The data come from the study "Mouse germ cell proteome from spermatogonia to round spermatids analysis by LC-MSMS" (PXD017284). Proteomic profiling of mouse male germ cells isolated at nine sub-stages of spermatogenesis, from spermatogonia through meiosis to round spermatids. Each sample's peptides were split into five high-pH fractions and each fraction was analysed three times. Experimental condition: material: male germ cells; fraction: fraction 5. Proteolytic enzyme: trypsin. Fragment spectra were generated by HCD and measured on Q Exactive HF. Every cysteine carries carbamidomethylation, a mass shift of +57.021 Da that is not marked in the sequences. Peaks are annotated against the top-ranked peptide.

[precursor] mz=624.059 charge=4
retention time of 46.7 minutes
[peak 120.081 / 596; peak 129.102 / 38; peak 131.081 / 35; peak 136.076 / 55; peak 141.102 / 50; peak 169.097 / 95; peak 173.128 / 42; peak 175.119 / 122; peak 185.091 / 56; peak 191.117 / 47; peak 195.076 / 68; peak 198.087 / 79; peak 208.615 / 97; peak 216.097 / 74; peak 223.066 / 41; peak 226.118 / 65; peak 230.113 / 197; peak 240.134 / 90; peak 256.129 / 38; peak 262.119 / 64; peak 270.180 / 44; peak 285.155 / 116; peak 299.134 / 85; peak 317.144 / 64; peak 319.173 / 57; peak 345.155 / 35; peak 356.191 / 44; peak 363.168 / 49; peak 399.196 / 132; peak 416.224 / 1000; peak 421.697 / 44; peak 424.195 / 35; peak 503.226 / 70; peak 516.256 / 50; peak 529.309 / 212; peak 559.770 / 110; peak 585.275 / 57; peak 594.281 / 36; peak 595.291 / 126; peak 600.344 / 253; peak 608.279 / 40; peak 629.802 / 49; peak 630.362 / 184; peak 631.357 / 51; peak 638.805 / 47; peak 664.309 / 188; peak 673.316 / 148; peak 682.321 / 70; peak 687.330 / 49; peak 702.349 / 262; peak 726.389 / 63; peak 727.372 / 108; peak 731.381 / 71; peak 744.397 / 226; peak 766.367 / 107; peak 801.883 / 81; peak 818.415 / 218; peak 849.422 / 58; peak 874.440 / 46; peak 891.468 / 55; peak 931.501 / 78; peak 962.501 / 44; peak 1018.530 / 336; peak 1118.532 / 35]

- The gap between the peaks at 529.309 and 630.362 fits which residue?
  A gap of 101.053 fits threonine (T), residue mass 101.048.

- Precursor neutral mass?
  Result 2492.207 Da; calc: (m/z − 1.00728) × 4.

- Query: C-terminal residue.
  R (arginine).

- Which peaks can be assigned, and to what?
  175.119 (y1 +R), 319.173 (y3 +SG), 416.224 (y4 +P), 208.615 (y4++), 529.309 (y5 +L), 630.362 (y6 +T), 744.397 (y7 +N), 891.468 (y8 +F), 962.501 (y9 +A), 256.129 (b3 +ASP), 608.279 (b6 +QHS), 421.697 (b8++ +PH), 503.226 (b9++ +Y), 1118.532 (b10 +L), 559.770 (b10++), 595.291 (b11++ +A), 638.805 (b12++ +S), 682.321 (b13++ +S), 766.367 (b15++ +PA), 801.883 (b16++ +A), 399.196 (y4-NH3), 726.389 (y7-H2O), 727.372 (y7-NH3), 874.440 (y8-NH3), 629.802 (b12-H2O++), 673.316 (b13-H2O++), 131.081 (a2), 141.102 (int PA-CO), 169.097 (int PA), 185.091 (int SP), 198.087 (int NT-H2O), 216.097 (int NT), 226.118 (int PQ), 240.134 (int PAA), 262.119 (int FN), 345.155 (int FNT-H2O), 363.168 (int FNT), 120.081 (imm(F)), 136.076 (imm(Y))

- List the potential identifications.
  1. ASPQHSPHYLASSPAAFNTLPSGR	99%